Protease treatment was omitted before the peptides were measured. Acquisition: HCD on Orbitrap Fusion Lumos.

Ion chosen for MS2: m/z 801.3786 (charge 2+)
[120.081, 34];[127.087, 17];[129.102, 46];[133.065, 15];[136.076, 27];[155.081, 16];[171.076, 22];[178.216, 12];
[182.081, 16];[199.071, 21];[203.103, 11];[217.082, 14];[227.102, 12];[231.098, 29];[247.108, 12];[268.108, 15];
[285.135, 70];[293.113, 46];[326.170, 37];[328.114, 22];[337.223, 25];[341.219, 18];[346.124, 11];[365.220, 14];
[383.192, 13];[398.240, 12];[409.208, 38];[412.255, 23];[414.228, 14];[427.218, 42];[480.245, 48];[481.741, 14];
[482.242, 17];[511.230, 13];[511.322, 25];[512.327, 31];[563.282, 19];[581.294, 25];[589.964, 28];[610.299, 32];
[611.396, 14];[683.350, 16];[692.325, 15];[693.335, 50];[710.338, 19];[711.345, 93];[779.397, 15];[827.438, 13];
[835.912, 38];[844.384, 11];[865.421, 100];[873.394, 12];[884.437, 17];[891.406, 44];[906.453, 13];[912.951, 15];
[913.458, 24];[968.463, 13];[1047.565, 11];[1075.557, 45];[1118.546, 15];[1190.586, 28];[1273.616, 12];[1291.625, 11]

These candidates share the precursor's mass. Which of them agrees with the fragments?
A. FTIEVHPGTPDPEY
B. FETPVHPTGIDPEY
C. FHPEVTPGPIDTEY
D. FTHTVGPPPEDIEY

Answer: C, FHPEVTPGPIDTEY. Totals of matched b and y ions: 2 for A, 4 for B, 11 for C and 2 for D.

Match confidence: 99%
Peak labels: Imm-F 120.081; int PG-CO 127.087; Imm-Y 136.076; int PG 155.081; y1 182.081; int DT-H2O 199.071; int TE-CO 203.103; int DT 217.082; int PE 227.102; int TE 231.098; b2 285.135; y2-H2O 293.113; int PEV 326.170; int DTE-H2O 328.114; int DTE 346.124; int PGPI 365.220; int GPID 383.192; int PEVT 427.218; int PGPID 480.245; b9++ 481.741; b4 511.230; int PEVTPG 581.294; b5 610.299; a6 683.350; b6-H2O 693.335; b6 711.345; b8 865.421; y8-H2O 873.394; y8 891.406; a10 1047.565; b10 1075.557; b11 1190.586; b12-H2O 1273.616; b12 1291.625